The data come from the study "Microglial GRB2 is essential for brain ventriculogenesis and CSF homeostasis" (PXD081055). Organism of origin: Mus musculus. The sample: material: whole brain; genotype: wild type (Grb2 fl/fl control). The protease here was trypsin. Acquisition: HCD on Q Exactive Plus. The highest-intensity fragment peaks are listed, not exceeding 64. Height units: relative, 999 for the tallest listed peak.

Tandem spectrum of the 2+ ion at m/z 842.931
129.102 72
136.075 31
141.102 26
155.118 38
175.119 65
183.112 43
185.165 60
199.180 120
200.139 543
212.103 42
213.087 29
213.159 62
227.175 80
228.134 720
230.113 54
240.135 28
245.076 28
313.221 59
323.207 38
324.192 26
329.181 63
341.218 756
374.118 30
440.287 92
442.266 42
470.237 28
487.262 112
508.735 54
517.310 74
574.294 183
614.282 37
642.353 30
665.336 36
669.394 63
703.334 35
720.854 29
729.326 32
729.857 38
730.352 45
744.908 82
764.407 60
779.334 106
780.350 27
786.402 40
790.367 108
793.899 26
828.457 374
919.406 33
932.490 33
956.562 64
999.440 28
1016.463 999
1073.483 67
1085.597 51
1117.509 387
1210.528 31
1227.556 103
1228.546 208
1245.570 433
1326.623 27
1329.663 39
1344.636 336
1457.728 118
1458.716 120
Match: NILVQTPESESPQSR
Estimated confidence: secure, 99%
Next best: none
Modified residues: none; Calculated monoisotopic mass: 1683.8428 Da; Share of listed intensity explained: 78%; Protein match: E3 ubiquitin-protein ligase TRIM9 (Trim9, Q8C7M3); Protein positions: 36-50; Taxon: Mus musculus; Measured neutral mass: 1683.847 Da
Peak labels:
mz,ion
175.119,y1+
487.262,y4+
574.294,y5+
703.334,y6+
790.367,y7+
919.406,y8+
1016.463,y9+
508.735,y9++
1117.509,y10+
1245.570,y11+
1344.636,y12+
1457.728,y13+
228.134,b2+
341.218,b3+
440.287,b4+
669.394,b6+
470.237,y4-NH3+
999.440,y9-NH3+
1227.556,y11-H2O+
1228.546,y11-NH3+
614.282,y11-H2O++
1326.623,y12-H2O+
720.854,y13-NH3++
323.207,b3-H2O+
324.192,b3-NH3+
200.139,a2+
313.221,a3+
185.165,internal LV-CO
199.180,internal IL-CO
212.103,internal QT-H2O
213.159,internal LV
227.175,internal IL
230.113,internal QT
329.181,internal VQT
442.266,internal LVQT